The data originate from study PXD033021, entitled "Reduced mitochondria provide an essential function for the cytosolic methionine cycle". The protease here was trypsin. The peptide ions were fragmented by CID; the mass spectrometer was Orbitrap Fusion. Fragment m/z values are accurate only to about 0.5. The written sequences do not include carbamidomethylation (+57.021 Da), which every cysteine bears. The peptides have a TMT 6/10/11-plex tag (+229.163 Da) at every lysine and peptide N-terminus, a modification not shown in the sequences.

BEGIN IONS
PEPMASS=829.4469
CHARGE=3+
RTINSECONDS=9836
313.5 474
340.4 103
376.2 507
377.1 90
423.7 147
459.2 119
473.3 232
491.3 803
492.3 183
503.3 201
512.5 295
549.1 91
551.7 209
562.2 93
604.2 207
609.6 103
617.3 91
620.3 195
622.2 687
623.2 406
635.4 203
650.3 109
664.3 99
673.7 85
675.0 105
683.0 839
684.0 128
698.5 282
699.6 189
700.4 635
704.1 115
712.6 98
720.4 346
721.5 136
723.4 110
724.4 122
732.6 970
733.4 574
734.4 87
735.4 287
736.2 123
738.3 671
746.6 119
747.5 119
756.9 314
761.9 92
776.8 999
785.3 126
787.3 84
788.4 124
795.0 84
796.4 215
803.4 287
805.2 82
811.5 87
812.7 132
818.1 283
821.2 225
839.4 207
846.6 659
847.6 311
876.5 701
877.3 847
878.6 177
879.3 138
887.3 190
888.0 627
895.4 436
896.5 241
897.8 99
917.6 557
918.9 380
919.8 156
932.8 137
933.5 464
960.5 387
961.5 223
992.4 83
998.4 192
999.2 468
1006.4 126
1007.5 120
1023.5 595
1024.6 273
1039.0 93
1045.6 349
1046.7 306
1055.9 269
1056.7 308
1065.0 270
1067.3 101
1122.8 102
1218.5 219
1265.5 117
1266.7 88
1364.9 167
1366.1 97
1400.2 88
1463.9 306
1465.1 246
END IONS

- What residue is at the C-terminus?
  Lysine (K)

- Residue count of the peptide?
  Its length is 17 residues.

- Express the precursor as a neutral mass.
  The calculation (m/z − 1.00728) × 3 returns 2485.319 Da.

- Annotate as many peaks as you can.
  376.2 -> y1 +K, 491.3 -> y2 +D, 622.2 -> y3 +M, 735.4 -> y4 +L, 895.4 -> y5 +C, 1023.5 -> y6 +Q, 512.5 -> y6(2+), 635.4 -> y8(2+) +FV, 785.3 -> y11(2+) +QGD, 821.2 -> y12(2+) +A, 877.3 -> y13(2+) +L, 620.3 -> b3 +NYL, 846.6 -> b5 +LL, 917.6 -> b6 +A, 1045.6 -> b7 +Q, 551.7 -> b8(2+) +G, 609.6 -> b9(2+) +D, 683.0 -> b10(2+) +F, 1463.9 -> b11 +V, 732.6 -> b11(2+), 796.4 -> b12(2+) +Q, 876.5 -> b13(2+) +C, 998.4 -> b15(2+) +LM, 473.3 -> y2-18, 1006.4 -> y6-17, 723.4 -> b11-18(2+), 377.1 -> y1+i, 492.3 -> y2+i, 847.6 -> b5+i, 896.5 -> y5+i, 1024.6 -> y6+i, 1465.1 -> b11+i

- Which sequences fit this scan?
  NYLLLAQGDFVQCLMDK
Probability correct: 99%

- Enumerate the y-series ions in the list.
  y1, y2, y3, y4, y5, y6, y8, y11, y12 and y13.

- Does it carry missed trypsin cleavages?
  None.

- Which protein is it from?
  Gamma-tubulin complex component 3 (PAPYR_10137, A0ABQ8U6Q9), residues 171 to 187.